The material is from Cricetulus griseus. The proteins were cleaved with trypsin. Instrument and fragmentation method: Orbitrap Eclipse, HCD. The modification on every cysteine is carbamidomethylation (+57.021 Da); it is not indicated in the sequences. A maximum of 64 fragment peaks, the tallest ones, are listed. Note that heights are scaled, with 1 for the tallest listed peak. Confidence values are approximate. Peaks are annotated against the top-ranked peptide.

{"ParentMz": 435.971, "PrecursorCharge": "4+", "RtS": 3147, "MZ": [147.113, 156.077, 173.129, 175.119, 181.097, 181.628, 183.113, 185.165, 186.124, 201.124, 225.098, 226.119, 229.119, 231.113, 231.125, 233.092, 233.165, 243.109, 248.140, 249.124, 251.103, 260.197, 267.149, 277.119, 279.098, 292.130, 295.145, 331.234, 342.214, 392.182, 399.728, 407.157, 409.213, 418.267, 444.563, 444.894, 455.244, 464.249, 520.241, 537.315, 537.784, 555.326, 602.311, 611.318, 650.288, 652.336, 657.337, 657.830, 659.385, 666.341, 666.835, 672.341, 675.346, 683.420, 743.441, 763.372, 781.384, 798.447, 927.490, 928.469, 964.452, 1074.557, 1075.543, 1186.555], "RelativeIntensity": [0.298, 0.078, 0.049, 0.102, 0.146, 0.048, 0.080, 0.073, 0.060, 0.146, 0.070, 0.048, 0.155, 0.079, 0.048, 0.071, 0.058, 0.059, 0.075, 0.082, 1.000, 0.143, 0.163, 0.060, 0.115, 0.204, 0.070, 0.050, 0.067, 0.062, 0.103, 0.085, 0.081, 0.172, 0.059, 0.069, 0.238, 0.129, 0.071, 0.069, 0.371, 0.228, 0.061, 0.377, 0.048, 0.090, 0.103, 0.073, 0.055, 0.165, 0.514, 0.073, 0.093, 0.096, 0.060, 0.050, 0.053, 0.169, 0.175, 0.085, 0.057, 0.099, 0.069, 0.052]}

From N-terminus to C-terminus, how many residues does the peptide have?
14 residues.

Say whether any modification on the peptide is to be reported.
No reportable modification.

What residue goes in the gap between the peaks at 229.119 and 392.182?
Subtraction gives 163.063, which matches the residue mass of tyrosine (Y) (163.063).

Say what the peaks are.
147.113 -> y1 +K, 260.197 -> y2 +I, 331.234 -> y3 +A, 418.267 -> y4 +S, 555.326 -> y5 +H, 683.420 -> y6 +K, 342.214 -> y6++, 798.447 -> y7 +D, 399.728 -> y7++, 927.490 -> y8 +E, 464.249 -> y8++, 1074.557 -> y9 +F, 537.784 -> y9++, 611.318 -> y10++ +F, 675.346 -> y11++ +Q, 229.119 -> b2 +ID, 392.182 -> b3 +Y, 520.241 -> b4 +Q, 537.315 -> y5-H2O, 455.244 -> y8-H2O++, 602.311 -> y10-H2O++, 666.341 -> y11-H2O++, 666.835 -> y11-NH3++, 650.288 -> b5-NH3, 201.124 -> a2, 225.098 -> internal-HS, 249.124 -> internal-FE-CO, 251.103 -> internal-DY-CO, 267.149 -> internal-FF-CO, 277.119 -> internal-FE, 279.098 -> internal-DY, 292.130 -> internal-YQ, 295.145 -> internal-FF, 407.157 -> internal-DYQ

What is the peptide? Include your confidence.
IDYQFFEDKHSAIK - 99%

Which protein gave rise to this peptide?
UDP-glucose:glycoprotein glucosyltransferase 1 (Uggt1, A0A9J7EYJ7), residues 974 to 987 (other genes whose proteins hold it: 1).